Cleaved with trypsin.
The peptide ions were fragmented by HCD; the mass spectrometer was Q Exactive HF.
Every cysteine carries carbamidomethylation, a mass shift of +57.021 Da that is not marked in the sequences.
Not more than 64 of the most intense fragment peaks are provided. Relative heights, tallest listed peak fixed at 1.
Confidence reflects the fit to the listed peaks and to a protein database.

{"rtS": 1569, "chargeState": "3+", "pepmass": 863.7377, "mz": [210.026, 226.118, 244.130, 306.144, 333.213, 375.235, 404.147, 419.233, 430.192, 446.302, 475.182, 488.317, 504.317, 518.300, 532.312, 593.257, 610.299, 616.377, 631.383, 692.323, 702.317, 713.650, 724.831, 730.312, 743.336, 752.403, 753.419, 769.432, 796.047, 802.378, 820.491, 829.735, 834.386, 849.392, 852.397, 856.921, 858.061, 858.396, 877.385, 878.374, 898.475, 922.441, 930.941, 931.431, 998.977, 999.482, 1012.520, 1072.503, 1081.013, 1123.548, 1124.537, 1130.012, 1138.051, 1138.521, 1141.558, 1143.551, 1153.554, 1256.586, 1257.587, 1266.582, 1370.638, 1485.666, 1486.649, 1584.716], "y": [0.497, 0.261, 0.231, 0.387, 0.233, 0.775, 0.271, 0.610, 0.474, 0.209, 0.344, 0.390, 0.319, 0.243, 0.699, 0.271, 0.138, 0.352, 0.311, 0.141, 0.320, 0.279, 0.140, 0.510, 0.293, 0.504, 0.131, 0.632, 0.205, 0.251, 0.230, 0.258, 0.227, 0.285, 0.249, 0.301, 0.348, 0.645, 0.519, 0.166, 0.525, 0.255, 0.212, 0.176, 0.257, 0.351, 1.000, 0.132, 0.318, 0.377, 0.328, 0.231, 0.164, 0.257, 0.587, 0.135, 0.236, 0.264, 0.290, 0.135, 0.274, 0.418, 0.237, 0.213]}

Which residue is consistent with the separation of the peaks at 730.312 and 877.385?
The spacing of 147.073 matches phenylalanine (F), whose residue mass is 147.068.

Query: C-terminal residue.
Residue: arginine (R).

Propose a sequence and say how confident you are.
ADKDYHFKVDNDENEH[Oxidation]QLSLR
Confidence in the match: 0.90

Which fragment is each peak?
y3 at 375.235; y4 at 488.317; y5 at 616.377; y6 at 769.432; y7 at 898.475; y8 at 1012.520; y9 at 1141.558; y10 at 1256.586; y11 at 1370.638; y12 at 1485.666; y12^2 at 743.336; y13 at 1584.716; y14^2 at 856.921; y16^2 at 998.977; b4 at 430.192; b5 at 593.257; b6 at 730.312; b7 at 877.385; b10^2 at 610.299; b12^2 at 724.831; y6-17 at 752.403; y9-18 at 1123.548; y9-17 at 1124.537; a6 at 702.317; a7 at 849.392; p-17^3 at 858.061; internal DK at 244.130; p-17^3+i at 858.396; y16^2+i at 999.482; y10+i at 1257.587